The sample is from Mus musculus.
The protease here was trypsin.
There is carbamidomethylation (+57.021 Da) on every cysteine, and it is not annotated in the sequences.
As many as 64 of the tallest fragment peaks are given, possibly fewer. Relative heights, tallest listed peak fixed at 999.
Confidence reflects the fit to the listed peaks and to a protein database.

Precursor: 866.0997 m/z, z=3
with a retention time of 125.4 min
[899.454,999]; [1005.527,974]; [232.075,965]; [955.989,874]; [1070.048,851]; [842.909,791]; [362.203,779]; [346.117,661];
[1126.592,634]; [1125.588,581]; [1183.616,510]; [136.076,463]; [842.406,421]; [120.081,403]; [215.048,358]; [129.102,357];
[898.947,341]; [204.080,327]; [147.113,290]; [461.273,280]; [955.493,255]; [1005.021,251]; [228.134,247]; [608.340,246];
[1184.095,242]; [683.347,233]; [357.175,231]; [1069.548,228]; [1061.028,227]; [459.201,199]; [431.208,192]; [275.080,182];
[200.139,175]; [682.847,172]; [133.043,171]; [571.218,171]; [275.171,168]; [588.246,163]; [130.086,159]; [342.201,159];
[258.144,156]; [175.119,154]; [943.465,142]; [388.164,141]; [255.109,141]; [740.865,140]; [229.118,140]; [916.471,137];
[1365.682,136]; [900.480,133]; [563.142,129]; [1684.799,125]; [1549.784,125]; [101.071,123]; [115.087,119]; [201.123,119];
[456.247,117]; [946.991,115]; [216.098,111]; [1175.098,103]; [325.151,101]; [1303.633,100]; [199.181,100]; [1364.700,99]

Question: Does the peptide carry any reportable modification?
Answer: No.

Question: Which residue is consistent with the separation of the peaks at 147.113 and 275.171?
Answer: A difference of 128.058 is observed; it matches glutamine (Q), residue mass 128.059.

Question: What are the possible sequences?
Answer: ACNLEVILGFDGSRDQNVFVSQK
Confidence: high, 99%

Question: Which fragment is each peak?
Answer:
147.113 → y1 +K
275.171 → y2 +Q
362.203 → y3 +S
461.273 → y4 +V
608.340 → y5 +F
1364.700 → y12
682.847 → y12²⁺
842.406 → y15²⁺ +GFD
898.947 → y16²⁺ +L
955.493 → y17²⁺ +I
1005.021 → y18²⁺ +V
1069.548 → y19²⁺ +E
232.075 → b2 +AC
346.117 → b3 +N
459.201 → b4 +L
588.246 → b5 +E
129.102 → y1-H2O
130.086 → y1-NH3
258.144 → y2-NH3
1061.028 → y19-NH3²⁺
571.218 → b5-NH3
204.080 → a2
431.208 → a4
342.201 → int. LEV
357.175 → int. NLE
388.164 → int. CNL
456.247 → int. NLEV
101.071 → imm. Q
120.081 → imm. F
133.043 → imm. C(cam)
683.347 → y12²⁺+i
842.909 → y15²⁺+i

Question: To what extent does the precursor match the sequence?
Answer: Referenced to the computed m/z of 866.0990, the error is +0.8 ppm.

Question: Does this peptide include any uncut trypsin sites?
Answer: Yes: after R14 (1 in all).

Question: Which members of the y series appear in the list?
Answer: y1, y2, y3, y4, y5, y12, y15, y16, y17, y18 and y19.